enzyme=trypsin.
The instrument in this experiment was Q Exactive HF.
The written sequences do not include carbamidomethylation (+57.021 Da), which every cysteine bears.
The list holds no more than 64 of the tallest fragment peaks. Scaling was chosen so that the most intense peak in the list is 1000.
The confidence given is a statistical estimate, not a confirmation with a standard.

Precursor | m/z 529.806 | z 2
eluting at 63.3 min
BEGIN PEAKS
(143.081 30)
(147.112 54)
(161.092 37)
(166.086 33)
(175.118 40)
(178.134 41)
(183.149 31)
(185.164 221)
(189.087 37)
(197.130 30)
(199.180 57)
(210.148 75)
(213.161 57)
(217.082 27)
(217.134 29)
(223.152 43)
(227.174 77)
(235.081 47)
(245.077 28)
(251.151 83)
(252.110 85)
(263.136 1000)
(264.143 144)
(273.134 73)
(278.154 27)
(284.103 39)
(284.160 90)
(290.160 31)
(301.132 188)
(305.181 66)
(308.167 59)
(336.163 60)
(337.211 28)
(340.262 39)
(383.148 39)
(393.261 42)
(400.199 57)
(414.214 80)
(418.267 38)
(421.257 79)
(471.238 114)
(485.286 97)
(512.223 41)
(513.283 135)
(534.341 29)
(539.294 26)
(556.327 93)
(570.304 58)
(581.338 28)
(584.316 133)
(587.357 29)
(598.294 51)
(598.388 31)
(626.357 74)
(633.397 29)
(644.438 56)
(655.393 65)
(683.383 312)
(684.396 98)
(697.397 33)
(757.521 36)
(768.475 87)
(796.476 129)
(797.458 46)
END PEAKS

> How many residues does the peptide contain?
Length: 9 residues.

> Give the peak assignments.
mz,ion
166.09,y1 +F
263.14,y2 +P
213.16,b2 +LV
513.28,b4 +YH
626.36,b5 +L
683.38,b6 +G
796.48,b7 +L
185.16,a2
485.29,a4
655.39,a6
768.48,a7
400.20,internal-VYH
414.21,internal-YHL
421.26,internal-HLGL

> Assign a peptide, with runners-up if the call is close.
LVYHLGLPF, probability 0.98

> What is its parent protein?
Selenoprotein P (SELENOP, P49908), residues 143 to 151.

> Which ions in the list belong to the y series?
y1 and y2.

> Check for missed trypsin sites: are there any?
None were missed.